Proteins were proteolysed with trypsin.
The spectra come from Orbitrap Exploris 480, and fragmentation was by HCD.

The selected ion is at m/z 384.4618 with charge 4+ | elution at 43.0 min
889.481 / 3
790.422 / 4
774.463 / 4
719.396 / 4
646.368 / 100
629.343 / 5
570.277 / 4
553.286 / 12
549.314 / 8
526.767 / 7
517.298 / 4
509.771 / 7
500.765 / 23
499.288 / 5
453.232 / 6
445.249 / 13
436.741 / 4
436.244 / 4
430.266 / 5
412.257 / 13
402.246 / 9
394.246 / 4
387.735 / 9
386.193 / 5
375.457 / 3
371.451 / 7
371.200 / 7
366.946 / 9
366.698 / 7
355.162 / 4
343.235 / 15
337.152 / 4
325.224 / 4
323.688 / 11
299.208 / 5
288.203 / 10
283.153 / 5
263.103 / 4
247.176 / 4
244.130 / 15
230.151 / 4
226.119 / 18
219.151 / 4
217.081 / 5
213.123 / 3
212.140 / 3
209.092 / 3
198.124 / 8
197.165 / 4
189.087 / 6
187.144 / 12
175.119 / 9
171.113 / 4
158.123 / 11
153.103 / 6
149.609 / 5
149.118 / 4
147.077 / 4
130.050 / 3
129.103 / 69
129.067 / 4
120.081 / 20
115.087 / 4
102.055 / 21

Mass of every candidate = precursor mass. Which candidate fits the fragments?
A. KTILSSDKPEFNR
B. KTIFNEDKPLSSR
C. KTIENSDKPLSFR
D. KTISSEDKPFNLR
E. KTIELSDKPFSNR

Answer: D
Matched b and y ion counts: 5 for A, 3 for B, 3 for C, 15 for D and 3 for E.

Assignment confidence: confident
Fragment ions: 102.055 Imm-E | 120.081 Imm-F | 175.119 y1 | 189.087 int SE-CO | 212.140 b2-H2O | 213.123 b2-NH3 | 217.081 int SE | 230.151 b2 | 244.130 int DK | 288.203 y2 | 323.688 y5 2+ | 325.224 b3-H2O | 343.235 b3 | 387.735 y6 2+ | 402.246 y3 | 412.257 b4-H2O | 430.266 b4 | 436.244 y7-H2O 2+ | 436.741 y7-H2O 2+ M+1 | 445.249 y7 2+ | 499.288 b5-H2O | 500.765 y8-H2O 2+ | 509.771 y8 2+ | 517.298 b5 | 549.314 y4 | 553.286 y9 2+ | 629.343 y5-NH3 | 646.368 y5 | 774.463 y6